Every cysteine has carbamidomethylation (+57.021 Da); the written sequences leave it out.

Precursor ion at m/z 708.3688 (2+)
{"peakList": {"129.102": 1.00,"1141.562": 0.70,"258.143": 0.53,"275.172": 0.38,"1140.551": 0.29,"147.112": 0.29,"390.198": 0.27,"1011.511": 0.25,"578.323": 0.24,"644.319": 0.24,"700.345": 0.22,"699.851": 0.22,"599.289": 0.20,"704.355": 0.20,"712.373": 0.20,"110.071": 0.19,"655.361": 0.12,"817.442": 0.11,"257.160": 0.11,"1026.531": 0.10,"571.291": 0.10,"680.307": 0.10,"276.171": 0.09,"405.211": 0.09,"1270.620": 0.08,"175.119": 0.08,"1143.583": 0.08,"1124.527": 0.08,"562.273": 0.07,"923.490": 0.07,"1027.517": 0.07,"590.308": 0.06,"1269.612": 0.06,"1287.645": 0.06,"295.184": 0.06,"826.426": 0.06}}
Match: KFEGHINTVDQK, probability 99%
Modifications: none
Molecular formula: C62H98N18O20
Precursor error: +1.8 ppm
Neutral mass: 1414.723 Da
Assigned peaks:
m/z 147.112: y1
m/z 275.172: y2
m/z 390.198: y3
m/z 590.308: y5
m/z 704.355: y6
m/z 817.442: y7
m/z 1011.511: y9
m/z 1140.551: y10
m/z 1287.645: y11
m/z 644.319: y11^2
m/z 276.171: b2
m/z 405.211: b3
m/z 599.289: b5
m/z 712.373: b6
m/z 826.426: b7
m/z 1026.531: b9
m/z 1141.562: b10
m/z 571.291: b10^2
m/z 1269.612: b11
m/z 129.102: y1-H2O
m/z 257.160: y2-H2O
m/z 258.143: y2-NH3
m/z 1270.620: y11-NH3
m/z 1124.527: b10-NH3
m/z 562.273: b10-H2O^2
m/z 699.851: precursor-NH3^2
m/z 110.071: Imm-H

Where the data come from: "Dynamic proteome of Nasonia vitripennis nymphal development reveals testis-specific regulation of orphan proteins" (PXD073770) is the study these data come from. The biological material was derived from Nasonia vitripennis. Proteins were digested with trypsin. Tandem mass spectra were obtained on Q Exactive HF.